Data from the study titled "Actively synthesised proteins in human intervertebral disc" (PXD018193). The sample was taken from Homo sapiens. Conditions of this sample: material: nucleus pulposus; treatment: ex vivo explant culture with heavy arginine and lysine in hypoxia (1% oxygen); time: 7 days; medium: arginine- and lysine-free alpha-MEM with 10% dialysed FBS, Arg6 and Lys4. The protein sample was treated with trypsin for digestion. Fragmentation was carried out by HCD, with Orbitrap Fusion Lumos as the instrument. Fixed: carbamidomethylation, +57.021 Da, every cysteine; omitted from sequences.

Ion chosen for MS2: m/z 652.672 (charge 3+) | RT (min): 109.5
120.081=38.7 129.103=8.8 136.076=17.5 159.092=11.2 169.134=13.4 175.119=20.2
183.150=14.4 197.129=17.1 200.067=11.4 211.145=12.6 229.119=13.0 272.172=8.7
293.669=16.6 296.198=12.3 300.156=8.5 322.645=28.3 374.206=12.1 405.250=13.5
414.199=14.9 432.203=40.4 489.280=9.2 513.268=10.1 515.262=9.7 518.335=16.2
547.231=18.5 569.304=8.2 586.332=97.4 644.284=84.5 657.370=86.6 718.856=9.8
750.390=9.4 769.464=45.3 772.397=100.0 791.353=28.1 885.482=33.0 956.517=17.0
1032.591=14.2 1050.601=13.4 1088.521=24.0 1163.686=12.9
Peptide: [+43.0058]-SSPVVIDASTAIDAPSNLR
Conf.: 85%
Also possible: none close
PTMs: carbamylation on the N-terminus
Theoretical neutral mass: 1954.9960 Da
Share of listed intensity explained: 50%
Bond coverage: 9 of 18
Organism: Homo sapiens
Observed mass: 1954.994 Da
Order not shown by the fragments: S1-V4, I6-T10, S16-L18
Peak assignments: y1 = 175.12, y4 = 489.28, y5 = 586.33, y5^2+ = 293.67, y6 = 657.37, y7 = 772.40, y8 = 885.48, y9 = 956.52, b4 = 414.20, b5 = 513.27, y5-NH3 = 569.30, b2-H2O = 200.07, PV-CO internal = 169.13, PV internal = 197.13, ID internal = 229.12, PVV internal = 296.20, IDA internal = 300.16